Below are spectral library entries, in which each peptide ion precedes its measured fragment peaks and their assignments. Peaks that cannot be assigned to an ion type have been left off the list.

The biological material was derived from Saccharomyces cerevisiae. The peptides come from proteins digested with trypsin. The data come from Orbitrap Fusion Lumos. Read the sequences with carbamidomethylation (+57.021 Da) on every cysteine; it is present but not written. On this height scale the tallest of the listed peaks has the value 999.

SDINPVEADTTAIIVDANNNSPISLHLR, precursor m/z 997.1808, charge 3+
(175.119,577) "y1"
(203.066,343) "b2"
(288.202,237) "y2"
(311.171,186) "internal-NPV"
(316.150,463) "b3"
(326.171,395) "internal-PVE"
(397.208,196) "internal-PVEA"
(425.262,520) "y3"
(430.192,315) "b4"
(510.220,167) "b5-NH3"
(512.235,592) "internal-PVEAD"
(527.246,187) "b5"
(625.379,522) "y5"
(835.515,872) "y7"
(922.548,553) "y8"
(1036.587,331) "y9"
(1082.564,204) "y20^2+"
(1118.089,337) "y21^2+"
(1150.638,413) "y10"
(1174.099,259) "y22-NH3^2+"
(1182.614,354) "y22^2+"
(1264.678,484) "y11"
(1272.165,168) "y24-NH3^2+"
(1272.661,295) "y24-NH3^2+ iso1"
(1280.670,657) "y24^2+"
(1318.673,191) "y12-NH3"
(1335.711,766) "y12"
(1433.711,172) "y13-NH3"
(1450.741,999) "y13"
(1532.775,196) "y14-NH3"
(1549.809,866) "y14"
(1662.896,673) "y15"
(1775.973,322) "y16"
Conf.: 0.99

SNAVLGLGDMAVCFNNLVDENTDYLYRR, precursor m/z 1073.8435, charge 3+
(143.118,30) "internal-AV-CO"
(171.113,25) "internal-AV"
(175.119,110) "y1"
(185.056,30) "b2-NH3"
(202.082,566) "b2"
(228.134,26) "internal-NL"
(255.109,42) "b3-H2O"
(256.093,39) "b3-NH3"
(273.119,999) "b3"
(285.155,43) "internal-NAV"
(343.161,36) "internal-GLGD"
(344.192,159) "a4"
(354.177,37) "b4-H2O"
(355.160,57) "b4-NH3"
(372.187,333) "b4"
(375.134,26) "internal-GDMA"
(457.277,41) "a5"
(467.260,23) "b5-H2O"
(468.246,41) "b5-NH3"
(485.272,68) "b5"
(524.282,41) "b6-H2O"
(525.268,51) "b6-NH3"
(542.293,75) "b6"
(615.304,69) "y9^2+"
(638.353,34) "b7-NH3"
(655.377,37) "b7"
(672.815,28) "y10^2+"
(722.348,24) "y11^2+"
(753.404,36) "y5-NH3"
(770.431,343) "y5"
(835.908,35) "y13^2+"
(868.436,26) "y6-NH3"
(892.935,27) "y14^2+"
(966.467,46) "y15^2+"
(966.965,71) "y15^2+ iso1"
(1037.972,29) "y16-NH3^2+"
(1046.479,208) "y16^2+"
(1083.520,30) "y8-NH3"
(1096.014,200) "y17^2+"
(1100.548,55) "y8"
(1131.533,171) "y18^2+"
(1188.535,59) "y19-NH3^2+"
(1197.054,393) "y19^2+"
(1197.555,664) "y19^2+ iso1"
(1211.579,59) "y9-H2O"
(1212.570,63) "y9-NH3"
(1229.591,273) "y9"
(1254.568,133) "y20^2+"
(1274.568,68) "y21-NH3^2+"
(1283.079,687) "y21^2+"
(1327.592,61) "y10-NH3"
(1331.116,25) "y22-NH3^2+"
(1339.618,125) "y22^2+"
(1340.122,255) "y22^2+ iso1"
(1359.616,124) "y23-NH3^2+"
(1368.131,766) "y23^2+"
(1416.157,79) "y24-NH3^2+"
(1424.674,500) "y24^2+"
(1474.211,57) "y25^2+"
(1474.711,127) "y25^2+ iso1"
Conf.: 0.99